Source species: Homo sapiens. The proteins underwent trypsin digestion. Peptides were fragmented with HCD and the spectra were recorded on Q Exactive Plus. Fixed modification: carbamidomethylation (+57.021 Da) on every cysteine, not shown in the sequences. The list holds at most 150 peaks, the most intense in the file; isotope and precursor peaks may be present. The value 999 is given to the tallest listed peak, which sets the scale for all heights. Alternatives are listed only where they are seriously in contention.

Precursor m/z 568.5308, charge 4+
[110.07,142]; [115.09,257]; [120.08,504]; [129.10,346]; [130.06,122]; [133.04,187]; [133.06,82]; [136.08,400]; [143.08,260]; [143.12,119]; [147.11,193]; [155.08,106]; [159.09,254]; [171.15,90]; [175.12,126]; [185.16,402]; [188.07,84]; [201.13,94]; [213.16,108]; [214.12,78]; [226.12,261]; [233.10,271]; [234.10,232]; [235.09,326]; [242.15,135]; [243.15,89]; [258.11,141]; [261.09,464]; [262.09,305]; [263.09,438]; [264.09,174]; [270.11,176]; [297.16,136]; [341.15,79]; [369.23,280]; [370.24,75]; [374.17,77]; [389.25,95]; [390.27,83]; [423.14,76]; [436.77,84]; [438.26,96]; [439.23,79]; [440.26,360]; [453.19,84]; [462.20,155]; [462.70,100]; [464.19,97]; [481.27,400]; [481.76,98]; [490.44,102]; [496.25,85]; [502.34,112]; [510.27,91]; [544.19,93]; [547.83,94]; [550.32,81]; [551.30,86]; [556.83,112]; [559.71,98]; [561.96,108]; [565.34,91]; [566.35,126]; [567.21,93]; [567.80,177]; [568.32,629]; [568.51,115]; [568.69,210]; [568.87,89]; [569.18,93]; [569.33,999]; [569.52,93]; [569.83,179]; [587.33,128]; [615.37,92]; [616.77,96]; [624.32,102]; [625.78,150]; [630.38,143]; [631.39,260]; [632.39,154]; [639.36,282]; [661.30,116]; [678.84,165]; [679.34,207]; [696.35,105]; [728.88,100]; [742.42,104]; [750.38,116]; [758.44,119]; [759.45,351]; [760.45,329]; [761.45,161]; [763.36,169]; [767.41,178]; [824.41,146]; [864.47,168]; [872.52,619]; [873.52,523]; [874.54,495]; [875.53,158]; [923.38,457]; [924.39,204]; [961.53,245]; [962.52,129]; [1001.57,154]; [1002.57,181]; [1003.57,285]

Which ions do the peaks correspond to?
* 175.12 = y1 +R
* 369.23 = y3 +PP
* 440.26 = y4 +A
* 639.36 = y6 +AQ
* 767.41 = y7 +Q
* 864.47 = y8 +P
* 961.53 = y9 +P
* 481.27 = y9 2+
* 143.08 = b2 +AA
* 214.12 = b3 +A
* 439.23 = b5 +PQ
* 510.27 = b6 +A
* 696.35 = b7 +W
* 824.41 = b9 +AG
* 551.30 = y5-NH3
* 750.38 = y7-NH3
* 115.09 = a2
* 226.12 = int. AGP
* 297.16 = int. APQ
* 159.09 = Imm-W
* 481.76 = y9 2+ M+1

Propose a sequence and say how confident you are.
1. AAAPQAWAGPMEEPPQAQAPPR: 99%

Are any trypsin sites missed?
The peptide contains none.